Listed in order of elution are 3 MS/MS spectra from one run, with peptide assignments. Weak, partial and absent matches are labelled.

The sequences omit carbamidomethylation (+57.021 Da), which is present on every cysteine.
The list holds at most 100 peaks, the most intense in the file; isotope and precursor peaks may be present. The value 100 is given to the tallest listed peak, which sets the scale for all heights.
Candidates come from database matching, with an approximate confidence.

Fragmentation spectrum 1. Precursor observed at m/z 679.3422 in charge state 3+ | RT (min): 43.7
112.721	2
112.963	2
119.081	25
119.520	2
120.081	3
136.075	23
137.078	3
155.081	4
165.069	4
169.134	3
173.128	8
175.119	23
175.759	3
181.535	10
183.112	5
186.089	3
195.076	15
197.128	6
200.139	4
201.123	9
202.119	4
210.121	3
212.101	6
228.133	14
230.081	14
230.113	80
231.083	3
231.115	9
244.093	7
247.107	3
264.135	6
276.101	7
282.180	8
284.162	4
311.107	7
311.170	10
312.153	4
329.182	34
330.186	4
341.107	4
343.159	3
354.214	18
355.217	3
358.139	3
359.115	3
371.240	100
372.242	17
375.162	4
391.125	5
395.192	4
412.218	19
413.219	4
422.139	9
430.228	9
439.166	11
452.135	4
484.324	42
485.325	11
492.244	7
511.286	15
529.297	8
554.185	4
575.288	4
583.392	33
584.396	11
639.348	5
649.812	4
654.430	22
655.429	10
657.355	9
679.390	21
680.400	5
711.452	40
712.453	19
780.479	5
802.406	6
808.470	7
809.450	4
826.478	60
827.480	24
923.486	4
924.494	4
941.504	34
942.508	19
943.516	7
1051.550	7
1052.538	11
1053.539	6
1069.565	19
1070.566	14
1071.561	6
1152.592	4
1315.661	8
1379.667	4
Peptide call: TQVTVQYM[Oxidation]QDN[Deamidated]GAVIPVR
Conf.: 99%
Other candidates: n/a
Molecular formula: C87H142N24O30S
Calculated mass: 2035.0044 Da
Matched peaks: Y immonium at 136.075 | Y immonium iso1 at 137.078 | int PV-CO at 169.134 | int VT-CO at 173.128 | y1 at 175.119 | int VT-H2O at 183.112 | int PV at 197.128 | int QV-CO at 200.139 | int VT at 201.123 | a2 at 202.119 | b2-H2O at 212.101 | int QV at 228.133 | b2 at 230.113 | b2 iso1 at 231.115 | int QD at 244.093 | int M[Oxidation]Q at 276.101 | int YM[Oxidation] at 311.107 | b3-H2O at 311.170 | b3-NH3 at 312.153 | b3 at 329.182 | b3 iso1 at 330.186 | int N[Deamidated]GAV at 343.159 | y3-NH3 at 354.214 | y3-NH3 iso1 at 355.217 | y3 at 371.240 | y3 iso1 at 372.242 | int M[Oxidation]QD at 391.125 | b4-H2O at 412.218 | b4-H2O iso1 at 413.219 | b4 at 430.228 | int QYM[Oxidation] at 439.166 | y4 at 484.324 | y4 iso1 at 485.325 | int TVQY at 492.244 | b5-H2O at 511.286 | b5 at 529.297 | y5 at 583.392 | y5 iso1 at 584.396 | b6-H2O at 639.348 | y6 at 654.430 | y6 iso1 at 655.429 | b6 at 657.355 | y7 at 711.452 | y7 iso1 at 712.453 | b7-H2O at 802.406 | y8-NH3 at 809.450 | y8 at 826.478 | y8 iso1 at 827.480 | y9-H2O at 923.486 | y9-H2O iso1 at 924.494 | y9 at 941.504 | y9 iso1 at 942.508 | y9 iso2 at 943.516 | y10-H2O at 1051.550 | y10-NH3 at 1052.538 | y10-NH3 iso1 at 1053.539 | y10 at 1069.565 | y10 iso1 at 1070.566 | y10 iso2 at 1071.561 | y11-CH4SO at 1152.592 | y12-CH4SO at 1315.661 | y12 at 1379.667

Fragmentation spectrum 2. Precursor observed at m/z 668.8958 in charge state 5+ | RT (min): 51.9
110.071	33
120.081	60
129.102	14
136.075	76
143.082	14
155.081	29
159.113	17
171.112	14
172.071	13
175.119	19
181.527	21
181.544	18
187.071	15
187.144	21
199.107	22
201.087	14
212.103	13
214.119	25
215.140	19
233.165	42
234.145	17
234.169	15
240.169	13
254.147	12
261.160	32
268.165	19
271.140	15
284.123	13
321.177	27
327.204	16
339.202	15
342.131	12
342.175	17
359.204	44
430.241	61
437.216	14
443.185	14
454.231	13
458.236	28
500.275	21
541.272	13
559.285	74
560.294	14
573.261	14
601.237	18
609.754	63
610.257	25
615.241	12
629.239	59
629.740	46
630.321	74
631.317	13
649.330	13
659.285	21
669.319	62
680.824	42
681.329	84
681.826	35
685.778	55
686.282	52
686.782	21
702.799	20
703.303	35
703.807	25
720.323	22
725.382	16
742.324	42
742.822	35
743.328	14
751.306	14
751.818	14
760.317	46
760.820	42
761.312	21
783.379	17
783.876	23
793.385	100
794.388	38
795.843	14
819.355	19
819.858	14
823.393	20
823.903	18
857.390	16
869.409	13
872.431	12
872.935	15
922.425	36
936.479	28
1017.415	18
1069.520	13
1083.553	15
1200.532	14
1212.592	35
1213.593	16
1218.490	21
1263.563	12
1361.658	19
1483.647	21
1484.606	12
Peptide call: TPEDTAEDTCHLIPGLADSVSNCHFN[Deamidated]HSSK
Conf.: 98%
Other candidates: n/a
Molecular formula: C138H210N40O53S2
Calculated mass: 3339.4408 Da
Matched peaks: H immonium at 110.071 | F immonium at 120.081 | y1-H2O at 129.102 | a2 at 171.112 | b2 at 199.107 | y2 at 234.145 | int IPG at 268.165 | y3 at 321.177 | int PGLA at 339.202 | int PED at 342.131 | b4 at 443.185 | int PGLAD at 454.231 | y4 at 458.236 | y5 at 573.261 | y10-NH3++ at 601.237 | y10++ at 609.754 | y10++ iso1 at 610.257 | b11++ at 629.239 | b11++ iso1 at 629.740 | y11++ at 659.285 | b12++ at 685.778 | b12++ iso1 at 686.282 | b12++ iso2 at 686.782 | y12++ at 702.799 | y6-NH3 at 703.303 | y6 at 720.323 | b13++ at 742.324 | b13++ iso1 at 742.822 | b13++ iso2 at 743.328 | y13-H2O++ at 751.306 | y13++ at 760.317 | y13++ iso1 at 760.820 | y14++ at 795.843 | b15++ at 819.355 | b15++ iso1 at 819.858 | y7 at 857.390 | y8 at 1017.415 | y10 at 1218.490 | b13 at 1483.647

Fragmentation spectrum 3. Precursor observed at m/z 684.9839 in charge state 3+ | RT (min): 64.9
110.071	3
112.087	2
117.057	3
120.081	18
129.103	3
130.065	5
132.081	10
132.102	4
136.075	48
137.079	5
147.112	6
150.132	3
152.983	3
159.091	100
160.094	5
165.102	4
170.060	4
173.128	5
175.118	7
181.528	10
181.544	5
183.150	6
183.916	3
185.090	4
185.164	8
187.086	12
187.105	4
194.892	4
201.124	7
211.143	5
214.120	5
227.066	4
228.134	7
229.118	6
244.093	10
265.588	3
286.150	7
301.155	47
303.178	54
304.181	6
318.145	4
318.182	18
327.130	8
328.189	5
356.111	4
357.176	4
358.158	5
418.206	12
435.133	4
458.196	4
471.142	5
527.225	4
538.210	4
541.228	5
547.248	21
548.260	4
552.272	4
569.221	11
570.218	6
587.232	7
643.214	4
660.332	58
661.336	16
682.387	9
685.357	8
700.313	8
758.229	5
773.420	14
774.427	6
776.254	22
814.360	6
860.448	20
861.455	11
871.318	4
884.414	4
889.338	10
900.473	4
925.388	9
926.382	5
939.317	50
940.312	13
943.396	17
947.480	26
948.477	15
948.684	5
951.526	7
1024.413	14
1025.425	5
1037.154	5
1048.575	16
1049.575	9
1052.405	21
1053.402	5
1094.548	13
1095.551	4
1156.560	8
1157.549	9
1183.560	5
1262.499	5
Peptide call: EN[Deamidated]ENVINEYSSILEDQR
Conf.: 50%
Other candidates: ENEN[Deamidated]VINEYSSILEDQR (prob. 40%)
The peaks do not settle the modification site.
Matched peaks under the best match: R-NH3 immonium at 112.087 | Y immonium at 136.075 | Y immonium iso1 at 137.079 | y1 at 175.118 | b2-H2O at 227.066 | y2-NH3 at 286.150 | y2 at 303.178 | y2 iso1 at 304.181 | b3-H2O at 356.111 | int INE at 357.176 | y3 at 418.206 | y4 at 547.248 | b5-H2O at 569.221 | b5 at 587.232 | y5 at 660.332 | y5 iso1 at 661.336 | b6 at 700.313 | y6 at 773.420 | y6 iso1 at 774.427 | b7 at 814.360 | y7 at 860.448 | y7 iso1 at 861.455 | b8-H2O at 925.388 | b8 at 943.396 | y8 at 947.480 | y8 iso1 at 948.477

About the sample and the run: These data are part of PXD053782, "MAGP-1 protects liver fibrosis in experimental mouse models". Sample species: Mus musculus. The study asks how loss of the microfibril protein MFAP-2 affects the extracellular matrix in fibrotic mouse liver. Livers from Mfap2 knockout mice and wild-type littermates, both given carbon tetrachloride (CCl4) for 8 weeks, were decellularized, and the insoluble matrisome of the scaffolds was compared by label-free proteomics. Recorded for this sample: material: liver extracellular matrix scaffold; genotype: wild type (Mfap2+/+ littermate); treatment: carbon tetrachloride (CCl4) injection; time: 8 weeks of CCl4; extract: decellularized insoluble matrix, in-solution digest. The digestion used trypsin. Spectra were acquired by HCD fragmentation; the instrument was LTQ Orbitrap Elite.